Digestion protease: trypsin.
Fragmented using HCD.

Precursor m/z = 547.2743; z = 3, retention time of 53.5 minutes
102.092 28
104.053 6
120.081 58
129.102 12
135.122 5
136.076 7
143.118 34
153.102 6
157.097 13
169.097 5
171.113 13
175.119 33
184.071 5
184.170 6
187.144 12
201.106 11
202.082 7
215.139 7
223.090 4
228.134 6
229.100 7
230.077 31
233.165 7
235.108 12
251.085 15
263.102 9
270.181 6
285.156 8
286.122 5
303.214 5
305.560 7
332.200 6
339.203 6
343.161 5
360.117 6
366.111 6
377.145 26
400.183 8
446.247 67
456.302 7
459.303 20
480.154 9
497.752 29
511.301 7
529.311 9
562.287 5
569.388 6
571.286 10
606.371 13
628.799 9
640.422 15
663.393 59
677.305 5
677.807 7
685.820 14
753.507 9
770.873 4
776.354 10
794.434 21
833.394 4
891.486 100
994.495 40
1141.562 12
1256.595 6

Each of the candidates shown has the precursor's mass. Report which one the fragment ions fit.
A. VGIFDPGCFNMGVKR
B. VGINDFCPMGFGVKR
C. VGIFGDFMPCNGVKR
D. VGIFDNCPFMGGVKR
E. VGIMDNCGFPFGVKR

B. Compare the matched b and y ions: 7 for A, 19 for B, 7 for C, 12 for D and 8 for E.

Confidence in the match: 0.99
Peak identities: imm. M = 104.05 | imm. F = 120.08 | a_2 = 129.10 | int(GI-CO) = 143.12 | b_2 = 157.10 | int(GI) = 171.11 | y_1 = 175.12 | int(PM-CO) = 201.11 | int(ND-CO) = 202.08 | int(FC-CO) = 223.09 | int(IN) = 228.13 | int(PM) = 229.10 | int(ND) = 230.08 | int(DF-CO) = 235.11 | int(FC) = 251.09 | int(DF) = 263.10 | b_3 = 270.18 | int(GIN) = 285.16 | int(PMG) = 286.12 | y_2 = 303.21 | y_6 2+ = 332.20 | int(IND) = 343.16 | int(DFC) = 366.11 | int(NDF) = 377.15 | int(GIND) = 400.18 | y_8 2+ = 446.25 | y_4 = 459.30 | int(NDFC) = 480.15 | y_9 2+ = 497.75 | y_10 2+ = 571.29 | y_5 = 606.37 | y_11 2+ = 628.80 | y_6 = 663.39 | y_12-NH3 2+ = 677.31 | y_12-NH3 2+ M+1 = 677.81 | y_12 2+ = 685.82 | y_14 2+ = 770.87 | y_7 = 794.43 | y_8 = 891.49 | y_9 = 994.50 | y_10 = 1141.56 | y_11 = 1256.60